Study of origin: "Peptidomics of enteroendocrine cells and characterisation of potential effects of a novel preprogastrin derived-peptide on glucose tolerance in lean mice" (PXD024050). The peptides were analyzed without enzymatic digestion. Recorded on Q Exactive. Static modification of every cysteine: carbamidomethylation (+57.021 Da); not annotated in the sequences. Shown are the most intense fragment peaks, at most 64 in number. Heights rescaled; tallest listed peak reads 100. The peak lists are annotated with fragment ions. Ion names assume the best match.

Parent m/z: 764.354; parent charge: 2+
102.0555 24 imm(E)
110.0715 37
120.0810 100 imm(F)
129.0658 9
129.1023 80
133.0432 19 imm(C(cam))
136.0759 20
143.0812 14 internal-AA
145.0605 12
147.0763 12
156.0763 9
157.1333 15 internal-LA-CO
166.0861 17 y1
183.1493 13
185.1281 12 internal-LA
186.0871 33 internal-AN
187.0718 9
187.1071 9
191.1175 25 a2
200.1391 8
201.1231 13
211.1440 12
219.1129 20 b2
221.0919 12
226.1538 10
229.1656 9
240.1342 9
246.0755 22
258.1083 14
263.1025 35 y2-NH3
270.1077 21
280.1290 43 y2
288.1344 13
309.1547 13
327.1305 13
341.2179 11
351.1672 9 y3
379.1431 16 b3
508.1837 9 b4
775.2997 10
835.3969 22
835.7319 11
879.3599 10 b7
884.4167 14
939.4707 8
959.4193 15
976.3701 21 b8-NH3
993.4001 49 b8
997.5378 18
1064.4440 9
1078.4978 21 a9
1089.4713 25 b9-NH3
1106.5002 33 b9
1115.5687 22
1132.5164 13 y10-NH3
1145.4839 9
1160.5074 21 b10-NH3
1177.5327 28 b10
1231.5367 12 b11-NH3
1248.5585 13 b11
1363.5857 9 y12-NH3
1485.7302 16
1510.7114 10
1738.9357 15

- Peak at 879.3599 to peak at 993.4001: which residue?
  The match is asparagine (N): gap 114.0402, residue mass 114.0429.

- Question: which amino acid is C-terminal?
  F = phenylalanine.

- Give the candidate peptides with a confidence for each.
  FACEKNENLAANF
Estimated probability: 90%
Other possibilities: none